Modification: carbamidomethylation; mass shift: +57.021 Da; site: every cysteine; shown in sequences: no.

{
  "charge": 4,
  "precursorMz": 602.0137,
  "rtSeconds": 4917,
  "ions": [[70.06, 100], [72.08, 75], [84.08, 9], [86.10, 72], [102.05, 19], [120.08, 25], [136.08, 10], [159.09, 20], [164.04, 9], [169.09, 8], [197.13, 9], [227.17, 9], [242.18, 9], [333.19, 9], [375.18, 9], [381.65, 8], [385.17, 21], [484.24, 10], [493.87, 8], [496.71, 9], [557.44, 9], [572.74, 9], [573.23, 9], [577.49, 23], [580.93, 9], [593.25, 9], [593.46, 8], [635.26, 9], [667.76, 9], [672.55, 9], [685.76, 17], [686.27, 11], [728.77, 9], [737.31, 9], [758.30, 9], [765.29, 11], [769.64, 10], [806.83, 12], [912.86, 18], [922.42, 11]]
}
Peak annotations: {"70.06": "immonium P", "72.08": "immonium V", "84.08": "immonium K-NH3", "86.10": "immonium L/I", "102.05": "immonium E", "120.08": "immonium F", "136.08": "immonium Y", "159.09": "immonium W", "169.09": "internal PA", "197.13": "b(2)", "333.19": "y(2)", "385.17": "internal PADT", "484.24": "b(5)", "685.76": "y(11)(2+)", "806.83": "y(13)(2+)", "912.86": "y(15)(2+)", "922.42": "b(9)"}
Potential peptides:
- VPADTPPDEIGYVSEDDFSWK with a potassium ion in place of a proton (+37.956 Da) (unlocalised) | 0.35
Measured neutral mass: 2404.026 Da

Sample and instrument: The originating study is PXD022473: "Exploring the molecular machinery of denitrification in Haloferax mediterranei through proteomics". The material is from Haloferax mediterranei ATCC 33500. Conditions of this sample: strain: R-4 (ATCC 33500); material: membrane fraction (detergent micelles); genotype: wild type; treatment: anaerobic with 50 mM nitrate (denitrifying); time: 6 days anaerobic incubation; medium: 20% salt water with 0.5% yeast extract; extract: Triton X-100 solubilised membrane proteins; method: reversed-phase peptide LC, positive ESI QTOF, Auto MS/MS. Enzyme used for proteolysis: trypsin. Fragmentation type: CID.